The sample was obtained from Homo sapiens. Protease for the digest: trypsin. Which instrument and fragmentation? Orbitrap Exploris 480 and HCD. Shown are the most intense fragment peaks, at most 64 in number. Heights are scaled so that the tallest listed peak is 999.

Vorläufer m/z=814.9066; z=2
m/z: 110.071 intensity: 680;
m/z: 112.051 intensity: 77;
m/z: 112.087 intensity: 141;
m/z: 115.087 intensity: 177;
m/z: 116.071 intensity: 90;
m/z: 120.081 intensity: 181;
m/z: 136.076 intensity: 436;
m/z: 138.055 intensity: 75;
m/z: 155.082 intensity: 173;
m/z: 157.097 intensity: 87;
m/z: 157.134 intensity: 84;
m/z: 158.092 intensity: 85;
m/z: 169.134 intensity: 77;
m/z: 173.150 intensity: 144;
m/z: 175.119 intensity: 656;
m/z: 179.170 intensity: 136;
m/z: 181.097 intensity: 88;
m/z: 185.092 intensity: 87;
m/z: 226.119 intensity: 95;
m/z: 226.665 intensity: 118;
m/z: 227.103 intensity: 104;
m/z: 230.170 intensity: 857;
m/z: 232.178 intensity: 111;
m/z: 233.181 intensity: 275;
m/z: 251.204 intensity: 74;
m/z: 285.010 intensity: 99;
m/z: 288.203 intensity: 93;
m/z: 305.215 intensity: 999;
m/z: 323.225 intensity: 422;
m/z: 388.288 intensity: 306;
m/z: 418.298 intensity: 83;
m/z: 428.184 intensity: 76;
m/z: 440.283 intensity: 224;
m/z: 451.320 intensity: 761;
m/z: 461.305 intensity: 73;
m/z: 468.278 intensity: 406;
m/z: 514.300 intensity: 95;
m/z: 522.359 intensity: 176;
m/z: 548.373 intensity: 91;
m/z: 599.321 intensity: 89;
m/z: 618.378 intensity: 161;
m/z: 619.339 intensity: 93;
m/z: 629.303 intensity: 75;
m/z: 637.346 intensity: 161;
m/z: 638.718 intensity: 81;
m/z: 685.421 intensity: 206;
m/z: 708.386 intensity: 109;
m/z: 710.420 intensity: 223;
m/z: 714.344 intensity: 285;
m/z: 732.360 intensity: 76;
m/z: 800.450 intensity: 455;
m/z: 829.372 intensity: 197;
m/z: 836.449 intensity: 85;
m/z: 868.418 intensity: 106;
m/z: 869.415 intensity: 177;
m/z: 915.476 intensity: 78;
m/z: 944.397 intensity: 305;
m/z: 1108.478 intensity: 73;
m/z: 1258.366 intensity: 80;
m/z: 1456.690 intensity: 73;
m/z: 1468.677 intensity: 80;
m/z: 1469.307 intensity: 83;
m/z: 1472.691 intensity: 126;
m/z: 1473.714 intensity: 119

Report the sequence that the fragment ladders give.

A precursor at m/z 814.9066 with charge 2+ means a neutral mass of 1627.799 Da.

y ions read from the C-terminal end; the starting point is water plus a proton (19.018):
y1 451.320: +432.302 = K(+304.21)
y2 522.359: +71.039 = A
y3 685.421: +163.062 = Y
y4 800.450: +115.029 = D
y5 915.476: +115.026 = a gap consistent with D
Interval from the last y ion to the full peptide (MH+): 713.33 = an unresolved gap

With a proton (1.007) as the starting point, the b ladder from the N-terminus reads:
b1 468.278: +467.271 = Y with the terminal +304.21
b2 599.321: +131.043 = M
b3 714.344: +115.023 = D
b4 829.372: +115.028 = a gap consistent with D
b5 944.397: +115.025 = D
MH+ less water exceeds the last b ion by 666.40, corresponding to an unresolved gap

Combined: (+304.21)-YMD(115.028 Da)DYAK(+304.21). These steps give only the mass of each gap.

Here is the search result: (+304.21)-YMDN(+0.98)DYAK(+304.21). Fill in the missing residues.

N(+0.98) accounts for the 115.028 gap (calc. 115.027).
Total: 1627.805 Da calculated, 1627.799 Da from the precursor.

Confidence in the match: 0.99
Fragment assignments: 451.32 is y1, 522.36 is y2, 685.42 is y3, 800.45 is y4, 915.48 is y5, 468.28 is b1, 599.32 is b2, 714.34 is b3, 829.37 is b4, 944.40 is b5, 440.28 is a1, 136.08 is Y immonium, 305.22 is tag ion